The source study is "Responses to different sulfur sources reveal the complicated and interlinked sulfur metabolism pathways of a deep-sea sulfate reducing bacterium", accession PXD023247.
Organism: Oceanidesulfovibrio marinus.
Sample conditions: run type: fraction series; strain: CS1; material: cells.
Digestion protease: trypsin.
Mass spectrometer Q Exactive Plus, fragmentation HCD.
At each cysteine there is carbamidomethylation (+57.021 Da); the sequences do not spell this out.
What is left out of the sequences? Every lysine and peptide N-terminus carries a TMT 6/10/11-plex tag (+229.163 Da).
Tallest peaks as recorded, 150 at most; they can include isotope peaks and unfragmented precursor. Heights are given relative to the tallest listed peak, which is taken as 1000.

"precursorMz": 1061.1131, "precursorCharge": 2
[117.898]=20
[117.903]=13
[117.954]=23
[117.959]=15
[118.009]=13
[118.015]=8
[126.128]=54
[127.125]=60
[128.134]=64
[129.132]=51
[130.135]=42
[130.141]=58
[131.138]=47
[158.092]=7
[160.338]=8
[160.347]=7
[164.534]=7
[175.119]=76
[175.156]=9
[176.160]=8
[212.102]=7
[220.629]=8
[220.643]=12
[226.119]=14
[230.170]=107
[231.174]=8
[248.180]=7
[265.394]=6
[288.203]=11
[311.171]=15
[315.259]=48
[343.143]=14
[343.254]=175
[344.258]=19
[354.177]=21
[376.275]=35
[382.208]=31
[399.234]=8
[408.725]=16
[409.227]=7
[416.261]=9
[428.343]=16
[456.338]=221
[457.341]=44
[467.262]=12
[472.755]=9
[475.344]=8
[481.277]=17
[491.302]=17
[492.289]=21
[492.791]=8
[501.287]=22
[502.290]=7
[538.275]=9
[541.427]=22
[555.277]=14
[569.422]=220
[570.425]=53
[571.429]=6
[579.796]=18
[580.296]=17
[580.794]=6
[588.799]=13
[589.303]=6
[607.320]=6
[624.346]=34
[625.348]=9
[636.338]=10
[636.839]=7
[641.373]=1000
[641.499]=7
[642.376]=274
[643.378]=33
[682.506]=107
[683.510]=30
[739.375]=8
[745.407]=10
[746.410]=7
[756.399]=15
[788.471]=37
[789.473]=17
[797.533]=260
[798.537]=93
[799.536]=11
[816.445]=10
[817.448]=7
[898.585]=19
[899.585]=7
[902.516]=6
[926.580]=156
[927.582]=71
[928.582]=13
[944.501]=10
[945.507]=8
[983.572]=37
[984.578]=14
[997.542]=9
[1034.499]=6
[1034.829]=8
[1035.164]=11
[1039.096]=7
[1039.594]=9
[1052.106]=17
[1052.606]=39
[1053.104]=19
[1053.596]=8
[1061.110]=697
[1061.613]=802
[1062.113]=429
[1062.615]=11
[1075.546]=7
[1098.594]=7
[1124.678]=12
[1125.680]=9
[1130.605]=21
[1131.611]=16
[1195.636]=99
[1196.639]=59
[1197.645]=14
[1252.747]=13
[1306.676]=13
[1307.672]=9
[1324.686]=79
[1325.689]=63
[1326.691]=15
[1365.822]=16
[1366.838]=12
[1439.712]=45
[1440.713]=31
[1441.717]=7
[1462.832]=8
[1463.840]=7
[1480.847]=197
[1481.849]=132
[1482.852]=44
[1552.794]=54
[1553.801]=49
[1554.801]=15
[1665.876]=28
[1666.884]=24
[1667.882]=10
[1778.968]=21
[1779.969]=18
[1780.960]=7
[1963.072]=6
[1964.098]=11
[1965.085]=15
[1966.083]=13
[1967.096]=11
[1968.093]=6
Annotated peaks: y1 175.12; y2 288.20; y3 416.26; y5 641.37; y6 756.40; y9 997.54; y10 1098.59; y11 1195.64; y12 1324.69; y13 1439.71; y14 1552.79; y15 1665.88; y16 1778.97; b1 343.25; b2 456.34; b3 569.42; b4 682.51; b5 797.53; b6 926.58; b8 1124.68; b11 1365.82; b12 1480.85; y1-17 158.09; y3-17 399.23; y5-17 624.35; y6-17 739.38; y12-18 1306.68; b12-18 1462.83; a1 315.26; a2 428.34; a3 541.43; a6 898.59; precursor-18^2+ 1052.11; precursor^2+ 1061.11; int. PQ 226.12; int. PQQ 354.18; int. PQQI 467.26; int. PTAGLD 555.28; cleaved tag 230.17; tag reporter 126.13; tag reporter 127.13; tag reporter 128.13; tag reporter 129.13; tag reporter 130.14; tag reporter 130.14; tag reporter 131.14; cleaved tag isotope 231.17; b1 isotope 344.26; b2 isotope 457.34; b3 isotope 570.43; b3 2nd isotope 571.43; y5-17 isotope 625.35; y5 isotope 642.38; y5 2nd isotope 643.38; b4 isotope 683.51; b5 isotope 798.54; b5 2nd isotope 799.54; a6 isotope 899.59; b6 isotope 927.58; b6 2nd isotope 928.58; precursor-18^2+ isotope 1052.61; precursor-18^2+ 2nd isotope 1053.10; precursor-18^2+ 3rd isotope 1053.60; precursor^2+ isotope 1061.61; precursor^2+ 2nd isotope 1062.11; precursor^2+ 3rd isotope 1062.62; b8 isotope 1125.68; y11 isotope 1196.64; y11 2nd isotope 1197.65; y12-18 isotope 1307.67; y12 isotope 1325.69; y12 2nd isotope 1326.69; y13 isotope 1440.71; y13 2nd isotope 1441.72; b12-18 isotope 1463.84; b12 isotope 1481.85; b12 2nd isotope 1482.85; y14 isotope 1553.80; y14 2nd isotope 1554.80; y15 isotope 1666.88; y15 2nd isotope 1667.88; y16 isotope 1779.97; y16 2nd isotope 1780.96
Putative peptide: LLILDEPTAGLDPQQIR [very high, 99%]
Modified residues: only the fixed ones | Chemical formula: C92[13C]4H162N23[15N]O29 | Theoretical neutral mass: 2120.2044 Da | Precursor mass error: +3.4 ppm | Intensity explained: 89% | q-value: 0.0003 | Measured neutral mass: 2120.212 Da | Residues whose order the peaks leave open: A9-L11, P13-Q14